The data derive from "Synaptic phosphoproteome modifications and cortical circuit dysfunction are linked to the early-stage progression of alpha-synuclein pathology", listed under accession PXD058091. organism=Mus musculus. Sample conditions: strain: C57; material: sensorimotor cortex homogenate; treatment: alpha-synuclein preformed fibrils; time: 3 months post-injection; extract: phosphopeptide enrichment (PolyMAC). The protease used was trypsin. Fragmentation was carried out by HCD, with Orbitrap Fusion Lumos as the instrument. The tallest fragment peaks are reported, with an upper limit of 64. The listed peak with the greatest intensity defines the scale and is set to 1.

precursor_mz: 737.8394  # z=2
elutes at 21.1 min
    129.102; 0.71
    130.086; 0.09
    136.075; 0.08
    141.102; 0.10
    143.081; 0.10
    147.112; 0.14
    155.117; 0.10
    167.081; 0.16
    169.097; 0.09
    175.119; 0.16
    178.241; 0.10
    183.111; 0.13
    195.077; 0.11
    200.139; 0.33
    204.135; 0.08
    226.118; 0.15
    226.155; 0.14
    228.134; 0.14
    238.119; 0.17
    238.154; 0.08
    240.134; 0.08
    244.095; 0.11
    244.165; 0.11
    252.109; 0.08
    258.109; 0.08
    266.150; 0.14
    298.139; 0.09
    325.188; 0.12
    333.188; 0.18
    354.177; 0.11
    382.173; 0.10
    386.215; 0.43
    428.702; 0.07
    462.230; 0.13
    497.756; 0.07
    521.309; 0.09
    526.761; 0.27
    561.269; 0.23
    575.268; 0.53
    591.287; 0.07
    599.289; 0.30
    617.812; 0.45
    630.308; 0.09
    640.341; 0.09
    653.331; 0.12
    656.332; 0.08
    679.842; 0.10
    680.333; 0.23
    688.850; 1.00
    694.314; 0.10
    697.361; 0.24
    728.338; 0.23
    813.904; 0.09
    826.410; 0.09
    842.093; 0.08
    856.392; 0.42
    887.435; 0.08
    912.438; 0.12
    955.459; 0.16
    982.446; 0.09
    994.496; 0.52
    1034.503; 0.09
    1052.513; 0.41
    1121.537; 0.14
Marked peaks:
mz,ion
143.081,b2
175.119,y1
200.139,internal-VQ-CO
228.134,internal-VQ
238.154,b3-H2O
258.109,internal-QE
325.188,b4-H3PO4
333.188,y3
428.702,y7 2+
462.230,y4
521.309,b6-H3PO4
526.761,y9 2+
561.269,y10-H3PO4 2+
591.287,internal-PVQEH
599.289,y5
617.812,y11-H3PO4 2+
653.331,y12-H3PO4 2+
688.850,precursor-H3PO4 2+
728.338,y6
856.392,y7
955.459,y8
1034.503,y9-H2O
1052.513,y9
1121.537,y10-H3PO4
Candidates, best first:
1) AALS(ph)PVQEHETGR [firm]
Chemical formula: C58H96N19O24P | Theoretical neutral mass: 1473.6613 Da | Error: +2.0 ppm | Share of listed intensity explained: 46% | Source protein: Microtubule-associated serine/threonine-protein kinase 1 (Mast1, Q9R1L5) | Precursor neutral mass: 1473.664 Da